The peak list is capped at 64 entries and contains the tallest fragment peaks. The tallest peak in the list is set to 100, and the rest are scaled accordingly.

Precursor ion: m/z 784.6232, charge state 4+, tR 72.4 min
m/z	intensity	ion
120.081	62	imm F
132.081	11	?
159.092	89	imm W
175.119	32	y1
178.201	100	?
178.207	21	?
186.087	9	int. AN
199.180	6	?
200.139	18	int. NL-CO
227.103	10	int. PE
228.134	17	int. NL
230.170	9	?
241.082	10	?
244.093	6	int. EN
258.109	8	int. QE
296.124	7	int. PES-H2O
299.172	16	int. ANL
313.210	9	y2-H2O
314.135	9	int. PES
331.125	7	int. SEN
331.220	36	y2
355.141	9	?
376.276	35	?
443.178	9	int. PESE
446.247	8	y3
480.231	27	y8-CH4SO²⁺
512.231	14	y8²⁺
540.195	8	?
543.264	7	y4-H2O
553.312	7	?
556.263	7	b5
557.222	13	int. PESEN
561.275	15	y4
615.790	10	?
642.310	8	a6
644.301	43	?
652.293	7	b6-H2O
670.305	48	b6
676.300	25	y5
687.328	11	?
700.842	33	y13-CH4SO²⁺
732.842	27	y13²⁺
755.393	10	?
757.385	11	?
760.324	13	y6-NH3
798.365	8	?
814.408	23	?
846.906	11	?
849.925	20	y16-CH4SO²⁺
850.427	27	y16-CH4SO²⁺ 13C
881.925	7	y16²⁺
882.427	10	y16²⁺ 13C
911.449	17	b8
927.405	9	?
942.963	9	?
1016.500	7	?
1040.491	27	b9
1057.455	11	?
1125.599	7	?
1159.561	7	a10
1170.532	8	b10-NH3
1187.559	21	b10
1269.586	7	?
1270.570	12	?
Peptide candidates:
- LPESENLQEFWANLIGGVDM[+15.9949]VTDDDRR (prob. 0.98)
Calculated mass: 3134.4615 Da
Share of listed intensity explained: 65%
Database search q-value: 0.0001
Observed mass: 3134.464 Da

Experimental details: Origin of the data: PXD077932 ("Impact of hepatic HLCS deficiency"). Species sampled: Mus musculus. Digest: trypsin. These are HCD spectra acquired on Orbitrap Fusion Lumos.